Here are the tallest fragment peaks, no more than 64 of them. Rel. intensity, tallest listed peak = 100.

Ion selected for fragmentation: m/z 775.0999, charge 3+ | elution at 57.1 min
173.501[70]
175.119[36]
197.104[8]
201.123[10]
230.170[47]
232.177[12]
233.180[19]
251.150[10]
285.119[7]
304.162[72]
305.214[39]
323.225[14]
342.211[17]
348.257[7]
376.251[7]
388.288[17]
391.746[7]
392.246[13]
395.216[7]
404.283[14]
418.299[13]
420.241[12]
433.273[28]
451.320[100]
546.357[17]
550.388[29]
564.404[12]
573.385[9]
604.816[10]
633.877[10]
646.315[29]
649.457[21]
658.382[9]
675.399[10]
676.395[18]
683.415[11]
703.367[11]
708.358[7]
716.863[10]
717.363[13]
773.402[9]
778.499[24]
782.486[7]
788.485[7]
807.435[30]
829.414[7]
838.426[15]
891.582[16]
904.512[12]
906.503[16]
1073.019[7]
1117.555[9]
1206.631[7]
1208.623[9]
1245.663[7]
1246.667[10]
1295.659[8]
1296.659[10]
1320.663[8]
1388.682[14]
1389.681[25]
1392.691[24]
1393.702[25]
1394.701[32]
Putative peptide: [TMTpro]-VNGTMVTNSSHLEVVK[TMTpro]
Probability correct: 0.99
Mods: a TMTpro tag on the N-terminus and a TMTpro tag on K16
Elemental formula: C88[13C]14H173N23[15N]4O31S
Monoisotopic mass: 2322.2863 Da
Intensity explained: 33%
Bond coverage: 11 of 15
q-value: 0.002
Protein: Rho guanine nucleotide exchange factor 11 (Arhgef11, Q9ES67)
Organism: Rattus norvegicus
Precursor neutral mass: 2322.278 Da
Ion assignments: 305.214: cleaved tag | 404.283: b1+ | 451.320: y1+ | 550.388: y2+ | 649.457: y3+ | 658.382: b4-H2O+ | 676.395: b4+ | 716.863: b11++ | 717.363: b11++ M+1 | 773.402: b12++ | 778.499: y4+ | 807.435: b5+ | 829.414: b13-NH3++ | 891.582: y5+ | 906.503: b6+ | 1208.623: b9+ | 1295.659: b10+ | 1296.659: b10+ M+1
Another precursor seems to contribute: [TMTpro]-QLELDLNDER (2+), giving 175.119: y1+ | 304.162: y2+ | 546.357: b2+ | 646.315: y5+ | 675.399: b3+ | 788.485: b4+ | 1245.663: b8+

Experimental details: Derived from Rattus norvegicus. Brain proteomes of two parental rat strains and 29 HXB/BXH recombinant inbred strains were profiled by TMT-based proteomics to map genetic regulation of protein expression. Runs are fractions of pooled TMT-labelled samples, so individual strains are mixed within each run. Sample conditions: material: whole brain. Enzyme used for proteolysis: trypsin. MS instrument: Orbitrap Fusion | fragmentation: HCD.